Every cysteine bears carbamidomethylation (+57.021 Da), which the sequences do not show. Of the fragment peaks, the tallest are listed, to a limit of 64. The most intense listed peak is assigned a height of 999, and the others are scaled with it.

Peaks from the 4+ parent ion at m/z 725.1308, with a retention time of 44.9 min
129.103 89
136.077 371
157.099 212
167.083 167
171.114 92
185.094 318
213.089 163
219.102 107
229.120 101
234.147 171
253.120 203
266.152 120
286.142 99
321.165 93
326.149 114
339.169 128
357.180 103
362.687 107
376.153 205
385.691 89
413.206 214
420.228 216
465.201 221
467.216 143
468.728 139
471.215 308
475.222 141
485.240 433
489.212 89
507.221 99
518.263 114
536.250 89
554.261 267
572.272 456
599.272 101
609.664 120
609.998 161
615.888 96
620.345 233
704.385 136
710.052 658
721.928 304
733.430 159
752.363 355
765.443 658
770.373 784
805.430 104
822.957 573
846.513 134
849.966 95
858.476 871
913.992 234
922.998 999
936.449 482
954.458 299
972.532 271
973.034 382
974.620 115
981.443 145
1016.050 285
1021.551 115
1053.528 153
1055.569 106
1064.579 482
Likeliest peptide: SPTAQSPTPSVEADSPDQKKIISLWSK, likely or PSTAQSPTPSVEADSPDQKKIISLWSK, long shot
Precursor neutral mass: 2896.494 Da
Fragment assignments, taking the likeliest candidate:
234.147 y2 +SK
420.228 y3 +W
620.345 y5 +SL
733.430 y6 +I
846.513 y7 +I
974.620 y8 +K
615.888 y10^2 +QK
721.928 y12^2 +PD
765.443 y13^2 +S
822.957 y14^2 +D
858.476 y15^2 +A
922.998 y16^2 +E
972.532 y17^2 +V
1016.050 y18^2 +S
1064.579 y19^2 +P
710.052 y19^3
185.094 b2 +SP
286.142 b3 +T
357.180 b4 +A
485.240 b5 +Q
572.272 b6 +S
770.373 b8 +PT
954.458 b10 +PS
1053.528 b11 +V
129.103 y1-H2O
849.966 y15-NH3^2
913.992 y16-H2O^2
1055.569 y19-H2O^2
167.083 b2-H2O
339.169 b4-H2O
554.261 b6-H2O
752.363 b8-H2O
936.449 b10-H2O
157.099 a2
213.089 internal PD
229.120 internal VE
413.206 internal PSVE
599.272 internal PSVEAD
973.034 y17^2 M+1

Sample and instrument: Taxon: Homo sapiens. The protein sample was treated with trypsin for digestion. Peptide fragmentation: HCD.